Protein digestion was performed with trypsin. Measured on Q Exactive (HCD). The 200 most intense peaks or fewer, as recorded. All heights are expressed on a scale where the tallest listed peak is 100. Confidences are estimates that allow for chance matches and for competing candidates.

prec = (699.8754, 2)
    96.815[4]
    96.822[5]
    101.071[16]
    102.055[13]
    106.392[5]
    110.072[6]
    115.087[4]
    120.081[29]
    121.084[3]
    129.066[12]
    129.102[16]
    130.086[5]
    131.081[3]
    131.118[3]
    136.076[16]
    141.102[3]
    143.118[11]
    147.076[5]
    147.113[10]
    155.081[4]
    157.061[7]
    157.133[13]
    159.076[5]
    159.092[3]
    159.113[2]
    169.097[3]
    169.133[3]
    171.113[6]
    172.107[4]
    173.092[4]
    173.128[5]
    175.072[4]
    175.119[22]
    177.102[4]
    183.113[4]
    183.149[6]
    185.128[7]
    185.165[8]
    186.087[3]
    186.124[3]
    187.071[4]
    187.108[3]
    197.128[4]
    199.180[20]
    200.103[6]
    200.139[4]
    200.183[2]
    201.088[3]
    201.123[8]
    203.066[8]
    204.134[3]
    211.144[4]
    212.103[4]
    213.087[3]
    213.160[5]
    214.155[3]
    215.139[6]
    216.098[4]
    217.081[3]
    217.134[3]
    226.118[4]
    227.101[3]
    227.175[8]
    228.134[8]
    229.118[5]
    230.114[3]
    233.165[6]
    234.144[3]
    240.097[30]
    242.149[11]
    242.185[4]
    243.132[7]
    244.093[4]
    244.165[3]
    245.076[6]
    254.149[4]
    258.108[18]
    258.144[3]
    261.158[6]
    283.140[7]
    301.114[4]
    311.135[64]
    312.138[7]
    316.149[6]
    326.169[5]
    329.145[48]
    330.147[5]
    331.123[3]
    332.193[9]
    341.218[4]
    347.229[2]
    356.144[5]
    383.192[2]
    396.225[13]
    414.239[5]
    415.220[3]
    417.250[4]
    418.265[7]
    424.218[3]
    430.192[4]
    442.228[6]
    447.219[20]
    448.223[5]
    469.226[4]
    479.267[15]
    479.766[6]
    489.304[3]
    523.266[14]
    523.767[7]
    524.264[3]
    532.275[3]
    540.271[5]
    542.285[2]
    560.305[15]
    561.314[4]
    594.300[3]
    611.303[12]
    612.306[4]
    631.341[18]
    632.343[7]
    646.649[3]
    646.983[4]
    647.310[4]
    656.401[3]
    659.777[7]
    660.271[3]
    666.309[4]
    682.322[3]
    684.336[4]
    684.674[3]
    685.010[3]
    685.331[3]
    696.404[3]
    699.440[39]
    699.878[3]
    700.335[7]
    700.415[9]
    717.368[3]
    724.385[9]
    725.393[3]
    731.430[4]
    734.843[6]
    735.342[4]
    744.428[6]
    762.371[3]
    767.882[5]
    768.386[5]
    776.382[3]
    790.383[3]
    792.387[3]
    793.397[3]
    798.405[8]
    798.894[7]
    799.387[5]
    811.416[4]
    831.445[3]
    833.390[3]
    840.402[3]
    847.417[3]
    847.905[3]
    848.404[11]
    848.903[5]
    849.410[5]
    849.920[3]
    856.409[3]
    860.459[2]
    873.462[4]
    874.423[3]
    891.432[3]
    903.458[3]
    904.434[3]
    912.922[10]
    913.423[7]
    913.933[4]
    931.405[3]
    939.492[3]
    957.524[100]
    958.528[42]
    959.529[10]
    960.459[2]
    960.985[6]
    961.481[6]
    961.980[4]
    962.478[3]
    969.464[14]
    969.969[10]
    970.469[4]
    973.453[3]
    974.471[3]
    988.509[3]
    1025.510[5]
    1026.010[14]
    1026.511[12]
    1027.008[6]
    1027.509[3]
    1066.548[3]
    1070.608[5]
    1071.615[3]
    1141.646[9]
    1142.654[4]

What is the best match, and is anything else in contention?
EQAIPEELAALSK
How sure: 99%

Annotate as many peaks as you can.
{"101.071": "imm Q", "102.055": "a1", "129.102": "y1-H2O", "130.086": "y1-NH3", "147.113": "y1", "230.114": "a2", "234.144": "y2", "240.097": "b2-H2O", "258.108": "b2", "311.135": "b3-H2O", "312.138": "b3-H2O isotope", "329.145": "b3", "330.147": "b3 isotope", "347.229": "y3", "356.144": "int(PEE)", "418.265": "y4", "424.218": "b4-H2O", "442.228": "b4", "469.226": "int(IPEE)", "479.267": "y9(2+)", "479.766": "y9(2+) isotope", "489.304": "y5", "611.303": "int(PEELAA)", "612.306": "int(PEELAA) isotope", "699.878": "p(2+)", "731.430": "y7", "957.524": "y9", "958.528": "y9 isotope", "959.529": "y9 2nd isotope", "1070.608": "y10", "1071.615": "y10 isotope", "1141.646": "y11", "1142.654": "y11 isotope"}

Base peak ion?
The identity of the m/z 957.524 peak is y9: the last 9 residues (PEELAALSK), charge 1+.

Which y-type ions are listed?
y1, y2, y3, y4, y5, y7, y9, y10 and y11.

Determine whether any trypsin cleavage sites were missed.
Zero.